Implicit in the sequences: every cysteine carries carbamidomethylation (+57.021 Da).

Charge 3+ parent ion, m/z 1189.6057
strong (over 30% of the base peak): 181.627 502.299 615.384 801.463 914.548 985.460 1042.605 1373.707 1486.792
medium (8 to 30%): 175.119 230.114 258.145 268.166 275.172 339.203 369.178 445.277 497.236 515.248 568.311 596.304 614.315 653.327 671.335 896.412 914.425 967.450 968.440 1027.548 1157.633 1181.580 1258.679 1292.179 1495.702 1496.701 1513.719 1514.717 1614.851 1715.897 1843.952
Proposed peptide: EGSLQVGNEAPVTGSSPLGATQLDTDGALWLGGLQK 0.99
Modifications: none
Formula: C154H248N42O55
Monoisotopic mass: 3565.7900 Da
Precursor mass error: +1.5 ppm
Bonds covered: 21 of 35
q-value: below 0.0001
Measured neutral mass: 3565.795 Da
Peak annotations: 230.114: TQ internal, 258.145: y2-17, 268.166: APV internal, 275.172: y2, 339.203: PLGA internal, 369.178: b4-18, 445.277: y4, 497.236: b5-18, 502.299: y5, 515.248: b5, 568.311: PLGATQ internal, 596.304: b6-18, 614.315: b6, 615.384: y6, 653.327: b7-18, 671.335: b7, 801.463: y7, 896.412: b9-18, 914.425: b9, 914.548: y8, 967.450: b10-18, 968.440: b10-17, 985.460: b10, 1027.548: y20^2+, 1042.605: y10, 1157.633: y11, 1181.580: b12, 1258.679: y12, 1373.707: y13, 1486.792: y14, 1495.702: b16-18, 1496.701: b16-17, 1513.719: b16, 1514.717: b16 13C, 1614.851: y15, 1715.897: y16, 1843.952: y18

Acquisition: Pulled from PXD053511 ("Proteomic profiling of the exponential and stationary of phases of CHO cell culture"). Derived from Cricetulus griseus. Conditions of this sample: strain: CHO-K1GS (non-antibody producing); material: cell pellet; medium: CD FortiCHO with 4 mM L-glutamine; treatment: cycloheximide before harvest; dose: 100 µg/ml for 5 min; time: 96 h (exponential phase). The proteins were cleaved with trypsin. Tandem mass spectra were obtained on Orbitrap Eclipse by means of HCD fragmentation.